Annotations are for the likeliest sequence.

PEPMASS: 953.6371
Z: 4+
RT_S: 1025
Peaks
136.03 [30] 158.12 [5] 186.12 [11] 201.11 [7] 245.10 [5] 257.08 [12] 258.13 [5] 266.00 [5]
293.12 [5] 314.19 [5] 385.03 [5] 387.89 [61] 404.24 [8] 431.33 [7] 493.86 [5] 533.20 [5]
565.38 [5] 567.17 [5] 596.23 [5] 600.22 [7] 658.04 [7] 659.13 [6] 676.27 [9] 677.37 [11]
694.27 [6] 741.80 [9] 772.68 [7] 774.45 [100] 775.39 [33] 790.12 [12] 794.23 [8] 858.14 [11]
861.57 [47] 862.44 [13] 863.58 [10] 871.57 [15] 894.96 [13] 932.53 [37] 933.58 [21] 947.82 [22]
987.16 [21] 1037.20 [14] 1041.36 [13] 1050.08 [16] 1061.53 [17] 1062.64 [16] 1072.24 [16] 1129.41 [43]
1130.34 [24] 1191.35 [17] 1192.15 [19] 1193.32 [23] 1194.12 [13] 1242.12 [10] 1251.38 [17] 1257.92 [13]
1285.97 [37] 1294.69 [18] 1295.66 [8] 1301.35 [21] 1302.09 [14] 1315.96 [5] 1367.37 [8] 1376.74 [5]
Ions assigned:
m/z 404.24: y3
m/z 533.20: y4
m/z 677.37: y6
m/z 774.45: y7
m/z 387.89: y7(2+)
m/z 861.57: y8
m/z 932.53: y9
m/z 1061.53: y10
m/z 293.12: b2
m/z 565.38: b5
m/z 694.27: b6
m/z 1050.08: b18(2+)
m/z 1129.41: b20(2+)
m/z 1251.38: b22(2+)
m/z 158.12: y1-17
m/z 676.27: b6-18
m/z 1242.12: b22-18(2+)
m/z 1285.97: b23-18(2+) or b23-17(2+)
m/z 1294.69: b23(2+) or y12-17
m/z 136.03: Imm-Y
m/z 775.39: y7 M+1
m/z 933.58: y9 M+1
Proposed sequence: EYGSQEGKHEYDDSSEEQSAEDSYEASPGSETQR [probable]
Elemental formula: C154H223N43O71; Theoretical neutral mass: 3810.5161 Da; Explained intensity: 54%; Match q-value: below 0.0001; Source protein: RNA-binding protein 10 (Rbm10, Q99KG3); Protein positions: 47-80; Taxon: Mus musculus; Observed mass: 3810.519 Da; Residues whose order the peaks leave open: E1-Y2, G3-Q5, G7-Q18, S19-A20, E21-D22, S23-Y24, G29-S30, T32-R34

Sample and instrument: Species sampled: Mus musculus. The sample: strain: TX1072 female embryonic stem cell line or derived clone; material: embryonic stem cell nuclear extract; extract: anti-FLAG immunoprecipitation, on-bead digest. The peptides result from digestion with trypsin. Instrument: Orbitrap Fusion; fragmentation: HCD. MS2 resolution: low (0.5 m/z tolerance).